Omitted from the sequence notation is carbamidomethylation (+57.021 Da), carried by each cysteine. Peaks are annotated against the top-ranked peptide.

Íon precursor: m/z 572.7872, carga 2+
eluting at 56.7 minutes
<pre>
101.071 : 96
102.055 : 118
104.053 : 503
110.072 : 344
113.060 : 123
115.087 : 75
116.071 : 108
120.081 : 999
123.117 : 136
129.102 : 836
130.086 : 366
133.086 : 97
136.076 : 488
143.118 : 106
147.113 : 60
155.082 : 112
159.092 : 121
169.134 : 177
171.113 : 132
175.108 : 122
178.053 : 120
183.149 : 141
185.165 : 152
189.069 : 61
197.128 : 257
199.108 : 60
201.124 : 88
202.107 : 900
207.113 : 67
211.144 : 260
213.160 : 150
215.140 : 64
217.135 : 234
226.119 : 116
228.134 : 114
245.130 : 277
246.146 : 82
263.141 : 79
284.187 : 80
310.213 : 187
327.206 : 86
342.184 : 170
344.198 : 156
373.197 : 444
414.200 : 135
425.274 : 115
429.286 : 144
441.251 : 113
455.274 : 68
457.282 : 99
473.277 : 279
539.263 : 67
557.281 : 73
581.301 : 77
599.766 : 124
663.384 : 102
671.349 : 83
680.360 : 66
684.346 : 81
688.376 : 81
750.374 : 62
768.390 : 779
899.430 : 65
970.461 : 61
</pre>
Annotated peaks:
175.108	y2
246.146	y3
414.200	b4
768.390	b8
899.430	b9
970.461	b10
228.134	y3-18
750.374	b8-18
101.071	a1
104.053	imm M
Top hit: QDGIPTVGMAVG, probability 0.90
Calculated monoisotopic mass: 1143.5594 Da
Explained intensity: 17%
Bond coverage: 4 of 11
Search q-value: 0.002
Protein match: Cadherin-17 (Cdh17, Q9R100)
Residues: 778-789
Stretches of unproven order: Q1-I4, P5-G8, V11-G12

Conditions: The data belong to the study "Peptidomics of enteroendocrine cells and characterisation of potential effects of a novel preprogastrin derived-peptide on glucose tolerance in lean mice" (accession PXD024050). The biological source of the sample is Mus musculus. Peptides analyzed as is, no protease digest. Analysis was carried out on Q Exactive.